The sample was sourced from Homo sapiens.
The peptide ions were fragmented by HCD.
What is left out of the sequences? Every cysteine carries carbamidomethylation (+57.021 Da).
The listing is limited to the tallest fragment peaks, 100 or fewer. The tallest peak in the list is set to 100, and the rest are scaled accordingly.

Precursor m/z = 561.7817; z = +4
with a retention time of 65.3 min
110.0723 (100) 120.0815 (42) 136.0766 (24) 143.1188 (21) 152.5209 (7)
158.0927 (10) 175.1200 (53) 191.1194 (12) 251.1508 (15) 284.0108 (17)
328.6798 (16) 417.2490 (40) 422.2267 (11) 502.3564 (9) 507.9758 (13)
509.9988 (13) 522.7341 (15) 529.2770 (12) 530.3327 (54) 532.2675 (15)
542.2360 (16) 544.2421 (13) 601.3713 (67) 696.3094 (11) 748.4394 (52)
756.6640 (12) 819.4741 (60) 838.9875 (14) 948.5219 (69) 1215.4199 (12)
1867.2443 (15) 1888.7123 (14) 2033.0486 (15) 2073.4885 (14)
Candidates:
1. (carb)-LYATHACGEHLEAFALLER (probable, 90%)
Theoretical neutral mass: 2243.0793 Da
Error: +8.2 ppm
Neutral mass: 2243.098 Da
Peak assignments:
- 110.0723: immonium H
- 120.0815: immonium F
- 136.0766: immonium Y
- 158.0927: y1-NH3
- 175.1200: y1
- 251.1508: int HL
- 417.2490: y3
- 530.3327: y4
- 601.3713: y5
- 748.4394: y6
- 819.4741: y7
- 948.5219: y8